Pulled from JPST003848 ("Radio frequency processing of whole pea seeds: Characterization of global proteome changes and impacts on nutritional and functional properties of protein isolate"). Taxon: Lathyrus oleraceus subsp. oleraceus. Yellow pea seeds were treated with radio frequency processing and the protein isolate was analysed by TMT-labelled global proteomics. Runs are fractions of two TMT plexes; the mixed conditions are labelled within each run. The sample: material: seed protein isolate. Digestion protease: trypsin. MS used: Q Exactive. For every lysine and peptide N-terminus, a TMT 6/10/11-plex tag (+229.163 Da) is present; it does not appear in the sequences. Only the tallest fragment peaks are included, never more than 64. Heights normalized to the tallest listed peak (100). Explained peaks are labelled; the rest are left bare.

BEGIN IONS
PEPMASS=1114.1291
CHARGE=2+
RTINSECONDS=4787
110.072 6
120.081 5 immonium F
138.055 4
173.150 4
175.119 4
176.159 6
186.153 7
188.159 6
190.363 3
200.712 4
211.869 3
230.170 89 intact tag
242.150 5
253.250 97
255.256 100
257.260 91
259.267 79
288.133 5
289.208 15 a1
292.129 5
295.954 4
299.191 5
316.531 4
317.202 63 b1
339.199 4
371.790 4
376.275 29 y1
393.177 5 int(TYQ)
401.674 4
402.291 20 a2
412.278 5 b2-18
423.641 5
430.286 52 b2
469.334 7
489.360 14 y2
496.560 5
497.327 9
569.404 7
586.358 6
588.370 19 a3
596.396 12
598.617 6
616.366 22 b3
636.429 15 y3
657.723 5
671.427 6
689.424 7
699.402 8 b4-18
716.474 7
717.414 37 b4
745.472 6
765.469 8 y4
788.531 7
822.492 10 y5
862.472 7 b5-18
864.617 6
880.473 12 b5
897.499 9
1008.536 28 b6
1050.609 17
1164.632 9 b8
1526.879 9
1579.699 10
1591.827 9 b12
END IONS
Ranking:
1) SLWTYQVGLQGEFLK 99%
Mods: only the fixed ones; Calculated mass: 2226.2454 Da; Precursor error: -0.8 ppm; Intensity explained: 45%; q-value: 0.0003; Taxon: Pisum sativum; Precursor neutral mass: 2226.244 Da; Order not fixed by the main ion series: V7-G8, L9-Q10